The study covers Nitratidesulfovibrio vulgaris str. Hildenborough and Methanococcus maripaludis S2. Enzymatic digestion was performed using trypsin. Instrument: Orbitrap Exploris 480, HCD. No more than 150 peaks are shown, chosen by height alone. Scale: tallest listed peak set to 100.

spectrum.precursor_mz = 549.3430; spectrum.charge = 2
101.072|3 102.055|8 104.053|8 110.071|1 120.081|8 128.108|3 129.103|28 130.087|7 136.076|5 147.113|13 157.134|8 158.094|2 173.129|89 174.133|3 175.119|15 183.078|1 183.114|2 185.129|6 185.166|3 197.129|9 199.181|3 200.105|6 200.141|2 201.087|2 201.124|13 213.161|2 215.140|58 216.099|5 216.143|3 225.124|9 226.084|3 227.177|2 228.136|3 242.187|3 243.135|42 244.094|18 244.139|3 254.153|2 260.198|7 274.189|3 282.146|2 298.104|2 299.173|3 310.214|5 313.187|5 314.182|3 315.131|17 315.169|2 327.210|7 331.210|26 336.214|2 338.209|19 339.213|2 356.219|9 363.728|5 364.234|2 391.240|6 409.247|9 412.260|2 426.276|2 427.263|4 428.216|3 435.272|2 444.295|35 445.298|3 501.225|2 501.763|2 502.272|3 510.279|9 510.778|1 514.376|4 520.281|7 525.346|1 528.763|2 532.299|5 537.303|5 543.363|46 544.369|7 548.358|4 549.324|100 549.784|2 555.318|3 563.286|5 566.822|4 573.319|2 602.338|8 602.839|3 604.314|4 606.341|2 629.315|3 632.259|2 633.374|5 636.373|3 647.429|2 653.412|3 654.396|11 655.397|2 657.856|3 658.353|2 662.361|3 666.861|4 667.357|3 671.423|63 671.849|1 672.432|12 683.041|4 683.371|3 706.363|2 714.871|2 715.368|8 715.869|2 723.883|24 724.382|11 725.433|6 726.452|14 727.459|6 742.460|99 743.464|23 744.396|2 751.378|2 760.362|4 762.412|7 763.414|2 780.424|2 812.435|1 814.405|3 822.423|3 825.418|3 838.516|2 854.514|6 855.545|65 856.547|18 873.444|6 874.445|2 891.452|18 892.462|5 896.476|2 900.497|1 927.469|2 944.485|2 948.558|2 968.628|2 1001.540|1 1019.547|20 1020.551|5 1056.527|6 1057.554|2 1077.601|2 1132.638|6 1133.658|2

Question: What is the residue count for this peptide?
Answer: 10 amino acid residues.

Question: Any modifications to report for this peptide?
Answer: No modification to report.

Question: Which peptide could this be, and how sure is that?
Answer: ELLAQVLGVR (0.99)

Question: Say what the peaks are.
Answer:
m/z 101.072: imm(Q)
m/z 102.055: a1+
m/z 157.134: internal LA-CO
m/z 158.094: y1-NH3+
m/z 175.119: y1+
m/z 185.129: internal LA
m/z 185.166: internal VL-CO
m/z 199.181: internal LL-CO
m/z 200.105: internal AQ
m/z 200.141: internal QV-CO
m/z 213.161: internal VL
m/z 215.140: a2+
m/z 216.143: a2+ iso1
m/z 225.124: b2-H2O+
m/z 227.177: internal LL
m/z 228.136: internal QV
m/z 243.135: b2+
m/z 244.139: b2+ iso1
m/z 274.189: y2+
m/z 299.173: internal AQV
m/z 313.187: internal LAQ
m/z 314.182: y3-NH3+
m/z 331.210: y3+
m/z 336.214: y6++
m/z 338.209: b3-H2O+
m/z 339.213: b3-H2O+ iso1
m/z 356.219: b3+
m/z 409.247: b4-H2O+
m/z 412.260: internal LAQV
m/z 426.276: internal LLAQ
m/z 444.295: y4+
m/z 445.298: y4+ iso1
m/z 537.303: b5-H2O+
m/z 543.363: y5+
m/z 544.369: y5+ iso1
m/z 555.318: b5+
m/z 636.373: b6-H2O+
m/z 654.396: y6-NH3+
m/z 655.397: y6-NH3+ iso1
m/z 671.423: y6+
m/z 672.432: y6+ iso1
m/z 725.433: y7-NH3+
m/z 742.460: y7+
m/z 743.464: y7+ iso1
m/z 838.516: y8-NH3+
m/z 855.545: y8+
m/z 856.547: y8+ iso1
m/z 968.628: y9+

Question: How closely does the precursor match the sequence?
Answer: Using the theoretical m/z of 549.3375, one obtains an error of +10.0 ppm.

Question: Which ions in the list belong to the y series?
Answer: y1, y2, y3, y4, y5, y6, y7, y8 and y9.

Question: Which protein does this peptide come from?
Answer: UDP-N-acetylmuramoyl-tripeptide--D-alanyl-D-alanine ligase (murF, Q728U4, Nitratidesulfovibrio vulgaris), residues 124 to 133.